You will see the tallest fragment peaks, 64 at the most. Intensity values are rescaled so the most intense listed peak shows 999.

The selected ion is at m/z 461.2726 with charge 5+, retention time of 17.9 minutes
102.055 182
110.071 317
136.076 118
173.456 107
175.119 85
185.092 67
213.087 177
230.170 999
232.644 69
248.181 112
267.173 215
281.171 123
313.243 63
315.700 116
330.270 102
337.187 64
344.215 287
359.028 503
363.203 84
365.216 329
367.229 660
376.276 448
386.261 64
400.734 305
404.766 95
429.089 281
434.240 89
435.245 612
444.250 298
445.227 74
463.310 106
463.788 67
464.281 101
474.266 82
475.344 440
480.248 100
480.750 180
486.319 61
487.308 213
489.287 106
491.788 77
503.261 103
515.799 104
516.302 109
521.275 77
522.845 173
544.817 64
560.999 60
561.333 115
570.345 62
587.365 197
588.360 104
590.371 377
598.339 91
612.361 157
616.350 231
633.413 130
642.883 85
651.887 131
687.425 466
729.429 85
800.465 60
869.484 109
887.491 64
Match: [TMT6plex]-HPPPAASLEEK[TMT6plex]PDVK[TMT6plex] 99%
Chemical formula: C96[13C]12H175N22[15N]3O29
Bonds covered: 13 of 14
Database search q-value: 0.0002
Protein: Spermatogenesis-associated protein 33 (SPATA33, Q96N06)
Residues: 61-75
Measured neutral mass: 2301.327 Da
Residues whose order the peaks leave open: P4-A5
Annotated peaks:
102.055 182 immonium E
110.071 317 immonium H
136.076 118 unassigned
173.456 107 unassigned
175.119 85 unassigned
185.092 67 int(PD-CO)
213.087 177 int(PD)
230.170 999 whole tag
232.644 69 b2++
248.181 112 unassigned
267.173 215 unassigned
281.171 123 b3++
313.243 63 unassigned
315.700 116 unassigned
330.270 102 unassigned
337.187 64 int(PPAA)
344.215 287 y4++
359.028 503 unassigned
363.203 84 int(PPPA)
365.216 329 b5++
367.229 660 b1
376.276 448 y1
386.261 64 unassigned
400.734 305 b6++
404.766 95 unassigned
429.089 281 unassigned
434.240 89 int(PPPAA)
435.245 612 b7-H2O++
444.250 298 b7++
445.227 74 unassigned
463.310 106 unassigned
463.788 67 unassigned
464.281 101 b2
474.266 82 unassigned
475.344 440 y2
480.248 100 unassigned
480.750 180 unassigned
486.319 61 unassigned
487.308 213 int(EK[TMT6plex])
489.287 106 unassigned
491.788 77 b8-H2O++
503.261 103 unassigned
515.799 104 unassigned
516.302 109 unassigned
521.275 77 int(PPPAAS)
522.845 173 y5++
544.817 64 unassigned
560.999 60 unassigned
561.333 115 b3
570.345 62 int(K[TMT6plex]PD)
587.365 197 y6++
588.360 104 unassigned
590.371 377 y3
598.339 91 int(EEK[TMT6plex]-H2O)
612.361 157 unassigned
616.350 231 int(EEK[TMT6plex])
633.413 130 unassigned
642.883 85 y7-H2O++
651.887 131 y7++
687.425 466 y4
729.429 85 b5
800.465 60 b6
869.484 109 b7-H2O
887.491 64 b7

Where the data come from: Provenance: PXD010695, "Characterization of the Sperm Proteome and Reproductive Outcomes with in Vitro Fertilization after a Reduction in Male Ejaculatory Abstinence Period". Species sampled: Homo sapiens. The sample: material: sperm from semen; clinical group: normal. For digestion, trypsin was used. The mass spectrometer used was Orbitrap Fusion, with HCD as the fragmentation method.